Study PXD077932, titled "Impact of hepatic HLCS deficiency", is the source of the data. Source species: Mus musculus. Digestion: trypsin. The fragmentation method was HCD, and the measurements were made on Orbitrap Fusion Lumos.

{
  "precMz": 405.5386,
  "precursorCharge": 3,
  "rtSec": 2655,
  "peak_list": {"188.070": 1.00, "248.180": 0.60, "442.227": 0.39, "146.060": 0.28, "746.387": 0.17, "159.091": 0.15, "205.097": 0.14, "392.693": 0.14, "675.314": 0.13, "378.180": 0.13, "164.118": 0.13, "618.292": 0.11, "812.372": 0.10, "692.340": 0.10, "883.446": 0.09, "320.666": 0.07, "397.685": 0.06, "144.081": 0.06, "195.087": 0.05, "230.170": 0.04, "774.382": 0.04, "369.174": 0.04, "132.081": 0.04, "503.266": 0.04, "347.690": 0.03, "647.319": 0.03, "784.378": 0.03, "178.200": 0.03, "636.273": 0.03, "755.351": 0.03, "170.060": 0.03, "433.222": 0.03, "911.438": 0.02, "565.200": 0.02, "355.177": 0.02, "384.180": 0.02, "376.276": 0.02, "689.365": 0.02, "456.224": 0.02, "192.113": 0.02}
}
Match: (tmt)-HGTDDGVVW
Assignment confidence: confident, 99%
Runners-up: none in contention
Mods: a TMT 6/10/11-plex tag on the N-terminus | Molecular formula: C51[13C]4H80N13[15N]O17 | Calculated mass: 1213.5930 Da | Explained intensity: 21% | Backbone bonds with an ion: 5 of 8 | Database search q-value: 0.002 | Source protein: Fibrinogen beta chain (Fgb, Q8K0E8) | Residues: 449-457 | Species: Mus musculus | Measured neutral mass: 1213.594 Da | Peptide ends: one end was not made by the enzyme
Explained peaks:
ion	m/z
immonium W	159.09
y1	205.10
whole tag	230.17
b4^2	320.67
b5-18^2	369.17
b5^2	378.18
b6-18^2	397.69
b7^2	456.22
b5	755.35
a6	784.38
b6	812.37
a7	883.45
b7	911.44